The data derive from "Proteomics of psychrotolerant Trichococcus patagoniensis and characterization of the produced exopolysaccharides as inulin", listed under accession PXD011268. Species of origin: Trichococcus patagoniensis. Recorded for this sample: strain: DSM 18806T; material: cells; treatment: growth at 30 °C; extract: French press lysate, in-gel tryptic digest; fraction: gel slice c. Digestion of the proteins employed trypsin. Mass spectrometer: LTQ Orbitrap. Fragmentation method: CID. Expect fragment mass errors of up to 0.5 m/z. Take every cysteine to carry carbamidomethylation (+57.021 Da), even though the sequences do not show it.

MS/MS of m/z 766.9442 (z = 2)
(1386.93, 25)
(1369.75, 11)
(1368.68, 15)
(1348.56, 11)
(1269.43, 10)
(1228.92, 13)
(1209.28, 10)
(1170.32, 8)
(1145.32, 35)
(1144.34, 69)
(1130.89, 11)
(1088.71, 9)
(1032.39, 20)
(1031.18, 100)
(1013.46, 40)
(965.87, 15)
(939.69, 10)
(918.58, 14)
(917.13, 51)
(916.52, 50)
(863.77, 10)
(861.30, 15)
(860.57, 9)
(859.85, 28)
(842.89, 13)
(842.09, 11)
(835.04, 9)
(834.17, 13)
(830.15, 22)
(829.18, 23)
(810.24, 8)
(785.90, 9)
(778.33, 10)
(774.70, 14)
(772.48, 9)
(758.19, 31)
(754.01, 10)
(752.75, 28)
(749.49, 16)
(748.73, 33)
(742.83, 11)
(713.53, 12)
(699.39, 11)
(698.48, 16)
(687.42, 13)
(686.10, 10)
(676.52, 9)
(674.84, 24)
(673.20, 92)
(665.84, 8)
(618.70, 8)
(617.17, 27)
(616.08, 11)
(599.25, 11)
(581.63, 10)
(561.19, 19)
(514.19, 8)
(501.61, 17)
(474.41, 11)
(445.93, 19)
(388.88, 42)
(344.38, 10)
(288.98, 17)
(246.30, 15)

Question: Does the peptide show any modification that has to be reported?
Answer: No.

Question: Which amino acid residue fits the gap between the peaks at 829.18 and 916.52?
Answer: The gap equals 87.34 and corresponds to serine (S), which has a residue mass of 87.03.

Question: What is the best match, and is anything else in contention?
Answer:
#1 AIGFIDSGVGGLTVVK	confident

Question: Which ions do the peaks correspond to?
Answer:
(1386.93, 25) ?
(1369.75, 11) ?
(1368.68, 15) ?
(1348.56, 11) y14
(1269.43, 10) b14-H2O
(1228.92, 13) ?
(1209.28, 10) ?
(1170.32, 8) b13-H2O
(1145.32, 35) y12 iso1
(1144.34, 69) y12
(1130.89, 11) ?
(1088.71, 9) ?
(1032.39, 20) ?
(1031.18, 100) y11
(1013.46, 40) ?
(965.87, 15) ?
(939.69, 10) ?
(918.58, 14) ?
(917.13, 51) b10
(916.52, 50) y10
(863.77, 10) ?
(861.30, 15) ?
(860.57, 9) ?
(859.85, 28) ?
(842.89, 13) ?
(842.09, 11) b9-H2O
(835.04, 9) ?
(834.17, 13) ?
(830.15, 22) ?
(829.18, 23) y9
(810.24, 8) ?
(785.90, 9) ?
(778.33, 10) ?
(774.70, 14) ?
(772.48, 9) ?
(758.19, 31) ?
(754.01, 10) ?
(752.75, 28) ?
(749.49, 16) ?
(748.73, 33) ?
(742.83, 11) ?
(713.53, 12) ?
(699.39, 11) ?
(698.48, 16) ?
(687.42, 13) ?
(686.10, 10) b7-H2O
(676.52, 9) ?
(674.84, 24) y14(2+)
(673.20, 92) y7
(665.84, 8) ?
(618.70, 8) ?
(617.17, 27) b6
(616.08, 11) y6
(599.25, 11) ?
(581.63, 10) ?
(561.19, 19) ?
(514.19, 8) ?
(501.61, 17) ?
(474.41, 11) ?
(445.93, 19) y4
(388.88, 42) b4
(344.38, 10) ?
(288.98, 17) ?
(246.30, 15) ?

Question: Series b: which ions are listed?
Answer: b4, b6 and b10.

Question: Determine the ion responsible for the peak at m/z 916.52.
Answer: The m/z 916.52 peak is y10, meaning the last 10 residues (SGVGGLTVVK), charge 1+.

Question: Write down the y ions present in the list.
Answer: y4, y6, y7, y9, y10, y11, y12 and y14.